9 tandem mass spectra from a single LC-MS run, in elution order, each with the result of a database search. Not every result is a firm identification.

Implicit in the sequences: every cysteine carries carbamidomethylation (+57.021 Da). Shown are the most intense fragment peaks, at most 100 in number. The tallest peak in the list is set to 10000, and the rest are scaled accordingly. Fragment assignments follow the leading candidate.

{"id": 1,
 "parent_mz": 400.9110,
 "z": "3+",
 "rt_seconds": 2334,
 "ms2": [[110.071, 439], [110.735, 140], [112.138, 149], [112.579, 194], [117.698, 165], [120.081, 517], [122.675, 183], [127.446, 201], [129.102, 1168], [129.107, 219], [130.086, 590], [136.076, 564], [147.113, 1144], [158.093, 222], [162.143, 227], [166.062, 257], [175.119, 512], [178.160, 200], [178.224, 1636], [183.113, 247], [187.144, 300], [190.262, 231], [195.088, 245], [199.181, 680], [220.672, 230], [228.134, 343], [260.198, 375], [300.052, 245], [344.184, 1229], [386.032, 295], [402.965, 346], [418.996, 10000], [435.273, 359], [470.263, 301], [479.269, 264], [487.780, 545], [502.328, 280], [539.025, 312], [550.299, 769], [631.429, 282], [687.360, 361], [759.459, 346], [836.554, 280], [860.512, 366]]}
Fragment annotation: y1 (147.11), y2 (260.20), y3(2+) (187.14), y4 (502.33), y6 (759.46), y7 (860.51), y8(2+) (487.78), y1-H2O (129.10), y1-NH3 (130.09), y8-NH3(2+) (479.27), a2 (199.18)
Assignment: IINTEKEILK
Assignment confidence: 98%
Next best: -

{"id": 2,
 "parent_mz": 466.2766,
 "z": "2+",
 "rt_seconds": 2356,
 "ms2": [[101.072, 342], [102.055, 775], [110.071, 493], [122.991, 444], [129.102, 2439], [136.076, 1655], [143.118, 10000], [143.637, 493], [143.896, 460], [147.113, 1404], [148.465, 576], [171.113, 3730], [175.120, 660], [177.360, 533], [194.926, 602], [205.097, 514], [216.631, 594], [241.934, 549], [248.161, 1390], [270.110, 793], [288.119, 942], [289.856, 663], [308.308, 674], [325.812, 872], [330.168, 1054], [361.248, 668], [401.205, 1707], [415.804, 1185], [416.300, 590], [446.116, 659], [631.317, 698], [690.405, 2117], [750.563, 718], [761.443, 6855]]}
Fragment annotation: y1 (147.11), y2 (248.16), y3 (361.25), y6 (690.41), y7 (761.44), b2 (171.11), y1-H2O (129.10), a2 (143.12), internal-ASE-H2O (270.11), internal-ASE (288.12), internal-SEI (330.17), internal-ASEI (401.21), E immonium (102.06)
Assignment: AVASEIITK
Assignment confidence: 85%
Next best: -

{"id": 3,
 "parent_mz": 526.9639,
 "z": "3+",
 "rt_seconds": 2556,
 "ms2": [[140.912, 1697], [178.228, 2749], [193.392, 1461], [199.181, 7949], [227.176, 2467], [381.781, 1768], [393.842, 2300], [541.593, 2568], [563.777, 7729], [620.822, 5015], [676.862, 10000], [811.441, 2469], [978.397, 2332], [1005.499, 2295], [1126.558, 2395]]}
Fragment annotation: y10 (1126.56), y10(2+) (563.78), y12(2+) (676.86), b2 (227.18), a2 (199.18)
Assignment: IILISHCGRPDGLK
Assignment confidence: 50%
Next best: -

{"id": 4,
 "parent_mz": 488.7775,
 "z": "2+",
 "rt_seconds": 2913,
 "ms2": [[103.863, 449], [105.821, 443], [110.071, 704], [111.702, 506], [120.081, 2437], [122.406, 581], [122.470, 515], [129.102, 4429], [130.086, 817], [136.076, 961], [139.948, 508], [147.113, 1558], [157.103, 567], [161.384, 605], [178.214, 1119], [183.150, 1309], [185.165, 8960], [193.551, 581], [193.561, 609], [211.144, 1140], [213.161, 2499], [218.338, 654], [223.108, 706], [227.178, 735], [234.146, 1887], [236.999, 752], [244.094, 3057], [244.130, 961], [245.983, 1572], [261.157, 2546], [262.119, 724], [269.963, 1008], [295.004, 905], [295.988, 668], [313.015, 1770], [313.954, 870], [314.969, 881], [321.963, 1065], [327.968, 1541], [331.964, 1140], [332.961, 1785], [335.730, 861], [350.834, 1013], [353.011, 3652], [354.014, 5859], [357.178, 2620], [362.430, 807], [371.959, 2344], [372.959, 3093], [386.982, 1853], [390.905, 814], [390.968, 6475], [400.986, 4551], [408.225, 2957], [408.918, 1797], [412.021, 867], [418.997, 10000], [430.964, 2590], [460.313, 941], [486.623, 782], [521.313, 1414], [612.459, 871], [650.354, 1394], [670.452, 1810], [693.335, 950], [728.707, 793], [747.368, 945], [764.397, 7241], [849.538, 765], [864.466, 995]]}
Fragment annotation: y1 (147.11), y2 (261.16), y3 (408.23), y4 (521.31), y5 (650.35), y6 (764.40), b2 (213.16), y1-H2O (129.10), y1-NH3 (130.09), y2-NH3 (244.13), y6-NH3 (747.37), a2 (185.17), internal-NEI (357.18), F immonium (120.08)
Assignment: LVNEIFNK
Assignment confidence: 98%
Next best: -

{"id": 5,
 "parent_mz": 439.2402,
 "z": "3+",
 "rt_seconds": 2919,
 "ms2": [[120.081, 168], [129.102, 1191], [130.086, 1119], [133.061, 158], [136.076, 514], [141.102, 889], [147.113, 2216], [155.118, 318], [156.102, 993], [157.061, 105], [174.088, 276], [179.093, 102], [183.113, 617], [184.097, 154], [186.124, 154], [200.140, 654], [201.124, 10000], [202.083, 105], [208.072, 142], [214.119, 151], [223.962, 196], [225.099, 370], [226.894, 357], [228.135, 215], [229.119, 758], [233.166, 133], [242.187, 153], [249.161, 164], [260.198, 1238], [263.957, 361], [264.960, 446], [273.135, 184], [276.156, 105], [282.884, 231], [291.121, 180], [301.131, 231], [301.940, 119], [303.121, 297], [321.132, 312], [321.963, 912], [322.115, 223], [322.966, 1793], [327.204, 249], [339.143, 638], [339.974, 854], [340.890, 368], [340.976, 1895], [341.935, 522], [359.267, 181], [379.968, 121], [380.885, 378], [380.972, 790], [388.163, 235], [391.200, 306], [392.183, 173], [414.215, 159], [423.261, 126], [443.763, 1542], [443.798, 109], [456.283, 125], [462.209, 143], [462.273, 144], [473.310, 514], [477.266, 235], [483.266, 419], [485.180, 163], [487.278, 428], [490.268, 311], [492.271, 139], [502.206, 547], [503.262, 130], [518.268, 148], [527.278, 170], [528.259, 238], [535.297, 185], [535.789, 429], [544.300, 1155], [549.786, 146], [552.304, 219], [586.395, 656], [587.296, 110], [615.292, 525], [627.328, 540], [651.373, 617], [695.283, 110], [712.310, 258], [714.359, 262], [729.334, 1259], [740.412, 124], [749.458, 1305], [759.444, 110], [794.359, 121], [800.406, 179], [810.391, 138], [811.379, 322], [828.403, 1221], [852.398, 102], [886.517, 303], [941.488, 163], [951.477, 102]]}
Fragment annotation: y1 (147.11), y2 (260.20), y3 (359.27), y4 (473.31), y5 (586.40), y6 (749.46), y7 (886.52), y7(2+) (443.76), y8(2+) (487.28), y9(2+) (544.30), b2 (229.12), y1-H2O (129.10), y1-NH3 (130.09), y2-H2O (242.19), y4-NH3 (456.28), y9-H2O(2+) (535.30), y9-NH3(2+) (535.79), b6-H2O (712.31), a2 (201.12), internal-NS-CO (174.09), internal-NV-CO (186.12), internal-IN-CO (200.14), internal-NS (202.08), internal-NV (214.12), internal-SH (225.10), internal-IN (228.14), internal-HY-CO (273.14), internal-HY (301.13), internal-NSH-H2O (321.13), internal-INV (327.20), internal-NSH (339.14), internal-SHY (388.16), internal-YIN (391.20), internal-HYI (414.22), internal-YINV (490.27), internal-NSHY (502.21), internal-HYIN (528.26), Y immonium (136.08)
Assignment: DINSHYINVIK
Assignment confidence: 99%
Next best: -

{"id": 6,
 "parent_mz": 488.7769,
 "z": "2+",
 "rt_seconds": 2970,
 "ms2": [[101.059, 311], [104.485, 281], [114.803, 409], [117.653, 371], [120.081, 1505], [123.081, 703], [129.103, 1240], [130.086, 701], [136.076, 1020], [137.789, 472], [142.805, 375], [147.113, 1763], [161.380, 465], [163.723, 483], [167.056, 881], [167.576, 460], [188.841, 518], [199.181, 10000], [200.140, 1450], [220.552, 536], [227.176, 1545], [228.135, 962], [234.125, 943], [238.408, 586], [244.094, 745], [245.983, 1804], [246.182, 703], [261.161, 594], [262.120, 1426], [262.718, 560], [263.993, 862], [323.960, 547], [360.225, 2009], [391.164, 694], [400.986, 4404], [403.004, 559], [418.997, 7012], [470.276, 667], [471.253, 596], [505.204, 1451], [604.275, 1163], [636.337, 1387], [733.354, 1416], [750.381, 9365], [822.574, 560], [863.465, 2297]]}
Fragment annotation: y1 (147.11), y2 (246.18), y3 (360.23), y5 (636.34), y6 (750.38), y7 (863.47), b2 (227.18), y1-H2O (129.10), y1-NH3 (130.09), y6-NH3 (733.35), b4-H2O (470.28), a2 (199.18), internal-IN-CO (200.14), internal-IN (228.14), internal-NF-CO (234.13), internal-EN (244.09), internal-NF (262.12), internal-NFE (391.16), internal-NFEN (505.20), F immonium (120.08)
Assignment: IINFENVK
Assignment confidence: 98%
Next best: -

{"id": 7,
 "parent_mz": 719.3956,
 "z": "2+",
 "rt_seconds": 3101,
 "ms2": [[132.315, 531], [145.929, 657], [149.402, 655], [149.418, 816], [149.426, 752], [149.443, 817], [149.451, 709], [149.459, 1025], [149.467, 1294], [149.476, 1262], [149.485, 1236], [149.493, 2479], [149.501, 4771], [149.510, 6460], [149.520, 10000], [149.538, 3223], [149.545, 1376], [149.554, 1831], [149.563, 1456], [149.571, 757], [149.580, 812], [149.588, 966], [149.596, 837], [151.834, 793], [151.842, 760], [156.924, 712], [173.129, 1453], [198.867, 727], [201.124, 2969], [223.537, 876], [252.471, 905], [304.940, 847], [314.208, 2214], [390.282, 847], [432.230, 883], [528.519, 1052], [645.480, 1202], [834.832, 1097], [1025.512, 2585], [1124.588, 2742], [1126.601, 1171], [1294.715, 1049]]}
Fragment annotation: y8 (1025.51), y9 (1124.59), b2 (201.12), b3 (314.21), a2 (173.13)
Assignment: SLIVYDIEETKK
Assignment confidence: 50%
Next best: -

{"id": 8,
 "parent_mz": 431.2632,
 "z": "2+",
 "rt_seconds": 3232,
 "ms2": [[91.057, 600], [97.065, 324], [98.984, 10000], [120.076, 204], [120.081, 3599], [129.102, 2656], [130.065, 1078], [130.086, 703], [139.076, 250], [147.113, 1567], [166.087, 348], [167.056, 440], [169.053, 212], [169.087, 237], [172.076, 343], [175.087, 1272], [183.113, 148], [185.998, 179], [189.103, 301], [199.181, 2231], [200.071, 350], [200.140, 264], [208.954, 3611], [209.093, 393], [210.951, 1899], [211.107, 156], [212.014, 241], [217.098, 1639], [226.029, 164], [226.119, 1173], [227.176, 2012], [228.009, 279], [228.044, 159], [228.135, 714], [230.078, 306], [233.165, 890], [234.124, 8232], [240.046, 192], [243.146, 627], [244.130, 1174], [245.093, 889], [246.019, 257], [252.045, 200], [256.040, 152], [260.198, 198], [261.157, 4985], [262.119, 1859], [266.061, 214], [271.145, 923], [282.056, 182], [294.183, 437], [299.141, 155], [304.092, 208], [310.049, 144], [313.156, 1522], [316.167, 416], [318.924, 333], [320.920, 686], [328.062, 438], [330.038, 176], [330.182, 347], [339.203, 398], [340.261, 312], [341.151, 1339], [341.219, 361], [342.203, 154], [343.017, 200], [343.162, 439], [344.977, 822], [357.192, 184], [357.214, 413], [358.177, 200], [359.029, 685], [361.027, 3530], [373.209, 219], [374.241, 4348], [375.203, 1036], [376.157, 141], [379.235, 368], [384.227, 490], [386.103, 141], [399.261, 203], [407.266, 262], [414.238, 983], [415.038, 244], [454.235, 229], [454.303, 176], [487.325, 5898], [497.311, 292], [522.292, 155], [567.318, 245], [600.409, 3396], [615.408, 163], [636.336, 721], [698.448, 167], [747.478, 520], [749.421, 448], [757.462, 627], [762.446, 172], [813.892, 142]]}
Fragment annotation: y1 (147.11), y2 (261.16), y3 (374.24), y4 (487.33), y5 (600.41), y6 (747.48), b2 (262.12), b3 (375.20), y1-H2O (129.10), y1-NH3 (130.09), y2-H2O (243.15), y2-NH3 (244.13), y3-NH3 (357.21), b2-NH3 (245.09), b3-H2O (357.19), b3-NH3 (358.18), a2 (234.12), internal-II-CO (199.18), internal-LN-CO (200.14), internal-II (227.18), internal-LN (228.14), internal-IIL (340.26), internal-ILN (341.22), internal-IILN (454.30), F immonium (120.08)
Assignment: NFIILNK
Assignment confidence: 98%
Next best: -

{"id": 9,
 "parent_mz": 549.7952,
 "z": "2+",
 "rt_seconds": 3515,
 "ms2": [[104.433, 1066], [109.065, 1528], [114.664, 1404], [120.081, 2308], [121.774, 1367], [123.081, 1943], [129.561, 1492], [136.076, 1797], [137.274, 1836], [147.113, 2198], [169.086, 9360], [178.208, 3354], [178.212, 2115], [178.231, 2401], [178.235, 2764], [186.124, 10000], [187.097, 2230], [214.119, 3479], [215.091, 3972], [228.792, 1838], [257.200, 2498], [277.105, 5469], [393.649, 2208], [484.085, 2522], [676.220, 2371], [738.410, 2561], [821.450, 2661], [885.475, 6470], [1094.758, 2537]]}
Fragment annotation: y1 (147.11), y6 (738.41), y7 (885.48), b2 (214.12), a2 (186.12), F immonium (120.08), Y immonium (136.08)
Assignment: NVFYTVLDK
Assignment confidence: 60%
Next best: -

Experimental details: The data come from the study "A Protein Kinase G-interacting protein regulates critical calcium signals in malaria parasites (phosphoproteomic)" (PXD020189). Sample origin: Plasmodium berghei ANKA. Recorded for this sample: strain: ANKA. Protease for the digest: trypsin. For these measurements the instrument was Orbitrap Fusion Lumos.